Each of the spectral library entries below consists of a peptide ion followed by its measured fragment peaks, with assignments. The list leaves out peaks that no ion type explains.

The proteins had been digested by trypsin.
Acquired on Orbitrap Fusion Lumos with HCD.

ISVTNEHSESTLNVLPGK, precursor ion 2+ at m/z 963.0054
129.103: 28 y1-H2O
130.087: 7 y1-NH3
147.113: 16 y1
155.082: 6 int(PG)
186.124: 8 y2-H2O
201.124: 7 b2
204.135: 21 y2
216.098: 5 int(TN)
244.093: 4 int(NE)
282.182: 4 b3-H2O
283.177: 6 y3-H2O
301.188: 100 y3
414.272: 13 y4
753.393: 5 a7
781.386: 7 b7
868.421: 9 b8
979.454: 4 b9-H2O
997.459: 9 b9
1084.487: 5 b10
1167.531: 11 b11-H2O
1185.542: 8 b11
1280.618: 7 b12-H2O
1298.622: 6 b12
1395.648: 4 b13-NH3
1412.669: 20 b13
1483.741: 5 a14
1493.732: 5 b14-H2O
1494.738: 7 b14-H2O 13C
1511.737: 15 b14
1624.823: 8 b15
Estimated confidence: 99%

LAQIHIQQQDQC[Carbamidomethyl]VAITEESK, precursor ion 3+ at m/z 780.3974
234.146: 10 y2
492.232: 13 y4
518.753: 11 y9^2
530.800: 15 b9^2
582.781: 8 y10^2
588.313: 22 b10^2
593.279: 52 y5
652.343: 36 b11^2
704.321: 10 y12^2
706.363: 39 y6
732.358: 50 b12^2
768.351: 13 y13^2
774.393: 22 precursor-H2O^3
774.722: 38 precursor-NH3^3
777.401: 100 y7
804.474: 23 b7
817.411: 34 b14^2
873.954: 22 b15^2
876.470: 51 y8
932.532: 14 b8
1036.499: 53 y9
1060.593: 14 b9
1078.026: 9 y18^2
1164.558: 14 y10
1175.621: 13 b10
1279.582: 20 y11
1303.672: 12 b11
Estimated confidence: 99%